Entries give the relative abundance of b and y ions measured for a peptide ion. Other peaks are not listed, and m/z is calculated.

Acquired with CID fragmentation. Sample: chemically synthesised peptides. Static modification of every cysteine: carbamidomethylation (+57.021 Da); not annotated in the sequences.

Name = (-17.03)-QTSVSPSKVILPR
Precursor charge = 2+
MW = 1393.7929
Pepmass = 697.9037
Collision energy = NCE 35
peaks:
m/z = 272.172 ab = 14.0 ion = y2
m/z = 300.119 ab = 1.0 ion = b3
m/z = 363.255 ab = 2.0 ion = y6 2+
m/z = 385.256 ab = 17.0 ion = y3
m/z = 399.187 ab = 5.0 ion = b4
m/z = 406.771 ab = 2.0 ion = y7 2+
m/z = 455.298 ab = 22.0 ion = y8 2+
m/z = 486.219 ab = 17.0 ion = b5
m/z = 498.340 ab = 51.0 ion = y4
m/z = 548.348 ab = 3.0 ion = y10 2+
m/z = 583.272 ab = 1.0 ion = b6
m/z = 591.864 ab = 7.0 ion = y11 2+
m/z = 597.408 ab = 41.0 ion = y5
m/z = 642.388 ab = 2.0 ion = y12 2+
m/z = 670.304 ab = 3.0 ion = b7
m/z = 725.503 ab = 19.0 ion = y6
m/z = 812.535 ab = 13.0 ion = y7
m/z = 897.468 ab = 9.0 ion = b9
m/z = 909.588 ab = 100.0 ion = y8
m/z = 996.620 ab = 39.0 ion = y9
m/z = 1010.552 ab = 7.0 ion = b10
m/z = 1095.688 ab = 1.0 ion = y10
m/z = 1123.636 ab = 3.0 ion = b11
$$$$

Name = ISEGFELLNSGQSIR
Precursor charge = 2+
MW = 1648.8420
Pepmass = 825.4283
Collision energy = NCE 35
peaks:
m/z = 288.203 ab = 4.0 ion = y2
m/z = 375.235 ab = 20.0 ion = y3
m/z = 387.187 ab = 2.0 ion = b4
m/z = 503.294 ab = 9.0 ion = y4
m/z = 534.256 ab = 4.0 ion = b5
m/z = 560.315 ab = 35.0 ion = y5
m/z = 647.347 ab = 41.0 ion = y6
m/z = 660.849 ab = 2.0 ion = y12 2+
m/z = 663.298 ab = 12.0 ion = b6
m/z = 725.370 ab = 18.0 ion = y13 2+
m/z = 761.390 ab = 100.0 ion = y7
m/z = 768.886 ab = 11.0 ion = y14 2+
m/z = 776.383 ab = 24.0 ion = b7
m/z = 874.474 ab = 61.0 ion = y8
m/z = 889.467 ab = 26.0 ion = b8
m/z = 987.558 ab = 39.0 ion = y9
m/z = 1003.509 ab = 14.0 ion = b9
m/z = 1090.542 ab = 13.0 ion = b10
m/z = 1116.601 ab = 31.0 ion = y10
m/z = 1147.563 ab = 4.0 ion = b11
m/z = 1263.669 ab = 5.0 ion = y11
m/z = 1275.622 ab = 14.0 ion = b12
m/z = 1320.691 ab = 8.0 ion = y12
m/z = 1362.654 ab = 3.0 ion = b13
m/z = 1475.738 ab = 10.0 ion = b14
$$$$

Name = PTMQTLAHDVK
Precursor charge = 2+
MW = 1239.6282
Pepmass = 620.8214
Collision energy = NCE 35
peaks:
m/z = 199.108 ab = 2.8 ion = b2
m/z = 246.181 ab = 35.2 ion = y2
m/z = 330.148 ab = 8.5 ion = b3
m/z = 361.208 ab = 9.9 ion = y3
m/z = 456.251 ab = 4.2 ion = y8 2+
m/z = 458.207 ab = 8.5 ion = b4
m/z = 498.267 ab = 45.1 ion = y4
m/z = 521.771 ab = 26.8 ion = y9 2+
m/z = 547.769 ab = 8.5 ion = b10 2+
m/z = 559.254 ab = 9.9 ion = b5
m/z = 569.304 ab = 33.8 ion = y5
m/z = 572.295 ab = 22.5 ion = y10 2+
m/z = 672.339 ab = 7.0 ion = b6
m/z = 682.388 ab = 19.7 ion = y6
m/z = 743.376 ab = 8.5 ion = b7
m/z = 783.436 ab = 35.2 ion = y7
m/z = 880.435 ab = 14.1 ion = b8
m/z = 911.495 ab = 19.7 ion = y8
m/z = 995.461 ab = 100.0 ion = b9
m/z = 1042.535 ab = 31.0 ion = y9
m/z = 1094.530 ab = 21.1 ion = b10
m/z = 1143.583 ab = 4.2 ion = y10
$$$$

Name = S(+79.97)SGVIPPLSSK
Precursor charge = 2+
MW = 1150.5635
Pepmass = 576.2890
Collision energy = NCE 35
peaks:
m/z = 255.038 ab = 2.0 ion = b2
m/z = 312.059 ab = 2.0 ion = b3
m/z = 321.177 ab = 3.0 ion = y3
m/z = 411.128 ab = 21.0 ion = b4
m/z = 420.763 ab = 2.0 ion = y8 2+
m/z = 434.261 ab = 13.0 ion = y4
m/z = 449.274 ab = 1.0 ion = y9 2+
m/z = 524.212 ab = 46.0 ion = b5
m/z = 531.314 ab = 3.0 ion = y5
m/z = 628.366 ab = 100.0 ion = y6
m/z = 741.451 ab = 37.0 ion = y7
m/z = 831.401 ab = 2.0 ion = b8
m/z = 840.519 ab = 3.0 ion = y8
m/z = 897.540 ab = 2.0 ion = y9
m/z = 918.433 ab = 1.0 ion = b9
$$$$

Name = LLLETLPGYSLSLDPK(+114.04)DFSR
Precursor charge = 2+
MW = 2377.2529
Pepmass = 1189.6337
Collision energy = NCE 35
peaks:
m/z = 409.219 ab = 3.0 ion = y3
m/z = 524.246 ab = 3.0 ion = y4
m/z = 570.350 ab = 8.0 ion = b5
m/z = 683.434 ab = 9.0 ion = b6
m/z = 780.487 ab = 1.0 ion = b7
m/z = 837.508 ab = 1.0 ion = b8
m/z = 848.420 ab = 11.0 ion = y14 2+
m/z = 863.437 ab = 65.0 ion = y6
m/z = 904.963 ab = 4.0 ion = y15 2+
m/z = 928.014 ab = 2.0 ion = b16 2+
m/z = 955.486 ab = 3.0 ion = y16 2+
m/z = 978.464 ab = 14.0 ion = y7
m/z = 985.528 ab = 2.0 ion = b17 2+
m/z = 1000.571 ab = 3.0 ion = b9
m/z = 1020.008 ab = 4.0 ion = y17 2+
m/z = 1076.550 ab = 2.0 ion = y18 2+
m/z = 1087.603 ab = 1.0 ion = b10
m/z = 1091.548 ab = 4.0 ion = y8
m/z = 1133.092 ab = 9.0 ion = y19 2+
m/z = 1178.580 ab = 13.0 ion = y9
m/z = 1200.688 ab = 2.0 ion = b11
m/z = 1287.719 ab = 3.0 ion = b12
m/z = 1291.664 ab = 5.0 ion = y10
m/z = 1378.696 ab = 18.0 ion = y11
m/z = 1515.830 ab = 10.0 ion = b14
m/z = 1541.759 ab = 5.0 ion = y12
m/z = 1598.781 ab = 7.0 ion = y13
m/z = 1695.834 ab = 100.0 ion = y14
m/z = 1808.918 ab = 4.0 ion = y15
m/z = 1855.021 ab = 1.0 ion = b16
m/z = 1909.965 ab = 1.0 ion = y16
m/z = 1970.048 ab = 2.0 ion = b17
$$$$

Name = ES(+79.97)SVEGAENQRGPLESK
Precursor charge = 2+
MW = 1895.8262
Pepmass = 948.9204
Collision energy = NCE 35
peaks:
m/z = 363.187 ab = 1.0 ion = y3
m/z = 476.271 ab = 2.0 ion = y4
m/z = 514.778 ab = 1.0 ion = y9 2+
m/z = 573.324 ab = 5.0 ion = y5
m/z = 612.191 ab = 3.0 ion = b5
m/z = 614.818 ab = 3.0 ion = y11 2+
m/z = 630.346 ab = 31.0 ion = y6
m/z = 643.328 ab = 76.0 ion = y12 2+
m/z = 669.213 ab = 1.0 ion = b6
m/z = 707.850 ab = 56.0 ion = y13 2+
m/z = 740.250 ab = 4.0 ion = b7
m/z = 757.384 ab = 3.0 ion = y14 2+
m/z = 786.447 ab = 11.0 ion = y7
m/z = 800.900 ab = 100.0 ion = y15 2+
m/z = 832.352 ab = 3.0 ion = b15 2+
m/z = 869.292 ab = 1.0 ion = b8
m/z = 875.868 ab = 24.0 ion = b16 2+
m/z = 884.399 ab = 44.0 ion = y16 2+
m/z = 914.505 ab = 13.0 ion = y8
m/z = 1028.548 ab = 31.0 ion = y9
m/z = 1111.394 ab = 2.0 ion = b10
m/z = 1157.591 ab = 13.0 ion = y10
m/z = 1228.628 ab = 8.0 ion = y11
m/z = 1267.495 ab = 1.0 ion = b11
m/z = 1285.650 ab = 17.0 ion = y12
m/z = 1324.516 ab = 2.0 ion = b12
m/z = 1663.696 ab = 5.0 ion = b15
m/z = 1750.728 ab = 2.0 ion = b16
$$$$

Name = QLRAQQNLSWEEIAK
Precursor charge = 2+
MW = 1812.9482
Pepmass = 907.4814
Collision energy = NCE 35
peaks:
m/z = 331.234 ab = 20.0 ion = y3
m/z = 460.277 ab = 40.0 ion = y4
m/z = 469.288 ab = 10.0 ion = b4
m/z = 589.319 ab = 20.0 ion = y5
m/z = 597.347 ab = 20.0 ion = b5
m/z = 613.325 ab = 10.0 ion = b10 2+
m/z = 677.847 ab = 20.0 ion = b11 2+
m/z = 725.405 ab = 50.0 ion = b6
m/z = 742.368 ab = 80.0 ion = b12 2+
m/z = 775.398 ab = 30.0 ion = y6
m/z = 786.910 ab = 10.0 ion = y13 2+
m/z = 798.910 ab = 20.0 ion = b13 2+
m/z = 834.429 ab = 40.0 ion = b14 2+
m/z = 839.448 ab = 30.0 ion = b7
m/z = 843.452 ab = 20.0 ion = y14 2+
m/z = 862.430 ab = 50.0 ion = y7
m/z = 952.532 ab = 100.0 ion = b8
m/z = 975.515 ab = 20.0 ion = y8
m/z = 1039.564 ab = 70.0 ion = b9
m/z = 1089.557 ab = 20.0 ion = y9
m/z = 1225.644 ab = 50.0 ion = b10
m/z = 1354.686 ab = 60.0 ion = b11
m/z = 1416.712 ab = 10.0 ion = y12
m/z = 1483.729 ab = 60.0 ion = b12
m/z = 1596.813 ab = 50.0 ion = b13
m/z = 1667.850 ab = 30.0 ion = b14
$$$$

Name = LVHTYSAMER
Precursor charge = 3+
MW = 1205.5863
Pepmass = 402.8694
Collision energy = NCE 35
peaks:
m/z = 175.119 ab = 8.0 ion = y1
m/z = 213.160 ab = 3.0 ion = b2
m/z = 218.105 ab = 19.0 ion = y3 2+
m/z = 253.623 ab = 17.0 ion = y4 2+
m/z = 297.139 ab = 14.0 ion = y5 2+
m/z = 304.162 ab = 47.0 ion = y2
m/z = 307.668 ab = 11.0 ion = b5 2+
m/z = 350.219 ab = 4.0 ion = b3
m/z = 351.184 ab = 16.0 ion = b6 2+
m/z = 378.671 ab = 4.0 ion = y6 2+
m/z = 386.703 ab = 27.0 ion = b7 2+
m/z = 429.195 ab = 3.0 ion = y7 2+
m/z = 435.202 ab = 100.0 ion = y3
m/z = 451.266 ab = 3.0 ion = b4
m/z = 452.223 ab = 6.0 ion = b8 2+
m/z = 497.724 ab = 14.0 ion = y8 2+
m/z = 506.239 ab = 38.0 ion = y4
m/z = 516.745 ab = 2.0 ion = b9 2+
m/z = 547.258 ab = 24.0 ion = y9 2+
m/z = 593.271 ab = 24.0 ion = y5
m/z = 614.330 ab = 8.0 ion = b5
m/z = 701.362 ab = 12.0 ion = b6
m/z = 772.399 ab = 13.0 ion = b7
$$$$

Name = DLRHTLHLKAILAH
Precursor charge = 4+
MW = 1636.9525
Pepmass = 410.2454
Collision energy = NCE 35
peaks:
m/z = 156.077 ab = 75.5 ion = y1
m/z = 227.114 ab = 32.6 ion = y2
m/z = 229.118 ab = 4.1 ion = b2
m/z = 255.838 ab = 4.1 ion = y7 3+
m/z = 261.643 ab = 16.3 ion = b4 2+
m/z = 262.663 ab = 16.3 ion = y5 2+
m/z = 301.524 ab = 10.2 ion = y8 3+
m/z = 312.167 ab = 12.2 ion = b5 2+
m/z = 326.711 ab = 14.3 ion = y6 2+
m/z = 329.523 ab = 2.0 ion = b8 3+
m/z = 339.219 ab = 6.1 ion = y9 3+
m/z = 340.198 ab = 69.4 ion = y3
m/z = 368.709 ab = 16.3 ion = b6 2+
m/z = 372.901 ab = 100.0 ion = y10 3+
m/z = 383.253 ab = 18.4 ion = y7 2+
m/z = 385.219 ab = 8.2 ion = b3
m/z = 395.900 ab = 32.6 ion = b10 3+
m/z = 418.587 ab = 14.3 ion = y11 3+
m/z = 433.595 ab = 16.3 ion = b11 3+
m/z = 437.238 ab = 44.9 ion = b7 2+
m/z = 451.782 ab = 44.9 ion = y8 2+
m/z = 453.282 ab = 38.8 ion = y4
m/z = 471.289 ab = 67.3 ion = b12 3+
m/z = 493.780 ab = 32.6 ion = b8 2+
m/z = 494.968 ab = 18.4 ion = b13 3+
m/z = 508.324 ab = 16.3 ion = y9 2+
m/z = 522.278 ab = 18.4 ion = b4
m/z = 524.319 ab = 89.8 ion = y5
m/z = 557.828 ab = 61.2 ion = b9 2+
m/z = 558.848 ab = 34.7 ion = y10 2+
m/z = 593.346 ab = 16.3 ion = b10 2+
m/z = 623.326 ab = 4.1 ion = b5
m/z = 627.378 ab = 4.1 ion = y11 2+
m/z = 649.888 ab = 4.1 ion = b11 2+
m/z = 652.414 ab = 8.2 ion = y6
m/z = 706.430 ab = 6.1 ion = b12 2+
m/z = 736.410 ab = 12.2 ion = b6
m/z = 765.498 ab = 4.1 ion = y7
m/z = 873.469 ab = 2.0 ion = b7
$$$$

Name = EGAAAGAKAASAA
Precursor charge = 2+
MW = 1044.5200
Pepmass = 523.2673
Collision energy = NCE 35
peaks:
m/z = 161.092 ab = 7.2 ion = y2
m/z = 187.071 ab = 2.9 ion = b2
m/z = 248.124 ab = 4.3 ion = y3
m/z = 258.108 ab = 7.2 ion = b3
m/z = 319.161 ab = 8.7 ion = y4
m/z = 328.672 ab = 2.9 ion = b8 2+
m/z = 329.146 ab = 8.7 ion = b4
m/z = 390.198 ab = 4.3 ion = y5
m/z = 400.183 ab = 42.0 ion = b5
m/z = 430.235 ab = 4.3 ion = y11 2+
m/z = 443.225 ab = 36.2 ion = b11 2+
m/z = 457.204 ab = 7.2 ion = b6
m/z = 458.746 ab = 1.4 ion = y12 2+
m/z = 478.743 ab = 100.0 ion = b12 2+
m/z = 518.293 ab = 5.8 ion = y6
m/z = 528.241 ab = 2.9 ion = b7
m/z = 646.352 ab = 95.7 ion = y8
m/z = 656.336 ab = 5.8 ion = b8
m/z = 717.389 ab = 14.5 ion = y9
m/z = 727.373 ab = 17.4 ion = b9
m/z = 798.410 ab = 21.7 ion = b10
m/z = 885.442 ab = 44.9 ion = b11
m/z = 956.480 ab = 7.2 ion = b12
$$$$

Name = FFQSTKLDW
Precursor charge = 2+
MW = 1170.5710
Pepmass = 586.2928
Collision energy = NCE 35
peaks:
m/z = 205.097 ab = 32.0 ion = y1
m/z = 295.144 ab = 51.0 ion = b2
m/z = 320.124 ab = 20.0 ion = y2
m/z = 375.195 ab = 1.0 ion = y6 2+
m/z = 423.203 ab = 32.0 ion = b3
m/z = 426.734 ab = 3.0 ion = b7 2+
m/z = 433.208 ab = 9.0 ion = y3
m/z = 439.224 ab = 27.0 ion = y7 2+
m/z = 484.248 ab = 25.0 ion = b8 2+
m/z = 510.235 ab = 10.0 ion = b4
m/z = 512.759 ab = 13.0 ion = y8 2+
m/z = 561.303 ab = 21.0 ion = y4
m/z = 611.282 ab = 7.0 ion = b5
m/z = 662.351 ab = 26.0 ion = y5
m/z = 739.377 ab = 10.0 ion = b6
m/z = 749.383 ab = 99.0 ion = y6
m/z = 852.461 ab = 29.0 ion = b7
m/z = 877.441 ab = 100.0 ion = y7
m/z = 967.488 ab = 78.0 ion = b8
m/z = 1024.510 ab = 4.0 ion = y8
$$$$

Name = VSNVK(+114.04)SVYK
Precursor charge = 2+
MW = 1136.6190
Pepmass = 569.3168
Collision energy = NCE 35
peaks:
m/z = 187.108 ab = 5.0 ion = b2
m/z = 301.151 ab = 16.0 ion = b3
m/z = 310.176 ab = 20.0 ion = y2
m/z = 400.219 ab = 18.0 ion = b4
m/z = 409.245 ab = 7.0 ion = y3
m/z = 419.245 ab = 8.0 ion = y6 2+
m/z = 476.267 ab = 42.0 ion = y7 2+
m/z = 496.277 ab = 57.0 ion = y4
m/z = 519.783 ab = 53.0 ion = y8 2+
m/z = 642.357 ab = 23.0 ion = b5
m/z = 729.389 ab = 4.0 ion = b6
m/z = 738.414 ab = 100.0 ion = y5
m/z = 828.457 ab = 12.0 ion = b7
m/z = 837.483 ab = 22.0 ion = y6
m/z = 951.526 ab = 26.0 ion = y7
m/z = 991.521 ab = 16.0 ion = b8
m/z = 1038.558 ab = 8.0 ion = y8
$$$$